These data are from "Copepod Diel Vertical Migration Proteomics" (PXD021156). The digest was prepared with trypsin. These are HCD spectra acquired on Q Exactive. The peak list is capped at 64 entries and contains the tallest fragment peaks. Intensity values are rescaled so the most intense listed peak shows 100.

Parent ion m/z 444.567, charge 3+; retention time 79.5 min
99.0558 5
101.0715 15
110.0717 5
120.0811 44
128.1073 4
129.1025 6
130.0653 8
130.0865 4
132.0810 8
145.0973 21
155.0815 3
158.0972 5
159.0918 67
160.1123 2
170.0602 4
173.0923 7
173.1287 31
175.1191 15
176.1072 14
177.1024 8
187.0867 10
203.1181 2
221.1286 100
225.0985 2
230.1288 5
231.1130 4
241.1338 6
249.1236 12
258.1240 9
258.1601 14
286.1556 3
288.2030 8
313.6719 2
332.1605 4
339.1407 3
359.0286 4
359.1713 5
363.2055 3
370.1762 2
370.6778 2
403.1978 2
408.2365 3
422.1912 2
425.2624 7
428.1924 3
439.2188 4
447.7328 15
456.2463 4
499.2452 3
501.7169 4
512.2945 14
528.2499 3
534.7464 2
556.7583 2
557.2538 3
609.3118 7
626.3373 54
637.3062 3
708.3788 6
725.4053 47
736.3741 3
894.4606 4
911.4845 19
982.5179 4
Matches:
  TFTAWVNSHLR | confident, 99%
Modifications: none
Chemical formula: C61H90N18O16
Calculated mass: 1330.6782 Da
Explained intensity: 75%
Residues the ladder does not order: T1-F2
Labelled peaks: 221.1286: a2, 159.0918: imm. W, 626.3373: y5, 725.4053: y6, 120.0811: imm. F, 145.0973: int. TA-CO, 911.4845: y7, 175.1191: y1, 447.7328: y7-NH3++, 258.1601: int. WV-CO, 512.2945: y4, 249.1236: b2, 258.1240: int. AW, 288.2030: y2, 173.0923: int. TA, 425.2624: y3, 609.3118: y5-NH3, 708.3788: y6-NH3, 359.1713: int. TAW, 230.1288: int. AW-CO, 110.0717: imm. H, 456.2463: y7++, 982.5179: y8, 332.1605: b3-H2O, 231.1130: b2-H2O, 894.4606: y7-NH3, 408.2365: y3-NH3, 339.1407: int. NSH, 286.1556: int. WV, 363.2055: y6++, 155.0815: int. TA-H2O, 313.6719: y5++, 403.1978: b4-H2O, 225.0985: int. SH